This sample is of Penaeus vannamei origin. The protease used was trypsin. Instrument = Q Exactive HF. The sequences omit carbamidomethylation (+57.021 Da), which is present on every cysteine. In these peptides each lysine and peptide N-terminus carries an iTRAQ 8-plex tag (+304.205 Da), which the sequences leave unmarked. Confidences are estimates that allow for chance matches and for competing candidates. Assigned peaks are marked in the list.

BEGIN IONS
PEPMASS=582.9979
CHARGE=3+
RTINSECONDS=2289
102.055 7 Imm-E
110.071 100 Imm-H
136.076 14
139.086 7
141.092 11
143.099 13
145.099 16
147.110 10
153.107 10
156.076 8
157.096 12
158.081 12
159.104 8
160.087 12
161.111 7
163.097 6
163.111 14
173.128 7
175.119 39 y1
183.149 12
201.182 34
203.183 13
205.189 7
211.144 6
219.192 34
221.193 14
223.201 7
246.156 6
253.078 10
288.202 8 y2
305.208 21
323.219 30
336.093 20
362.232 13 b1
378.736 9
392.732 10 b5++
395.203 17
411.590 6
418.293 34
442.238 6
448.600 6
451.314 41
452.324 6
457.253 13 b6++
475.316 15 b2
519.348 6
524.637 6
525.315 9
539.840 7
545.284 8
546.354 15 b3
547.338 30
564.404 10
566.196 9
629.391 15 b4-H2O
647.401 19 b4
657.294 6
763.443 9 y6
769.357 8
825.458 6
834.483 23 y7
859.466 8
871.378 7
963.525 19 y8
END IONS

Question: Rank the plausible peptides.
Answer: GLATHEANFTIIR (confidence 99%)

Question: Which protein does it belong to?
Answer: 5'-3' exoribonuclease (C7M84_005614, A0A423THA8), residues 165 to 177.

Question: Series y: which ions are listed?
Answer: y1, y2, y6, y7 and y8.

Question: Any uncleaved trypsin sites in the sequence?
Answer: None.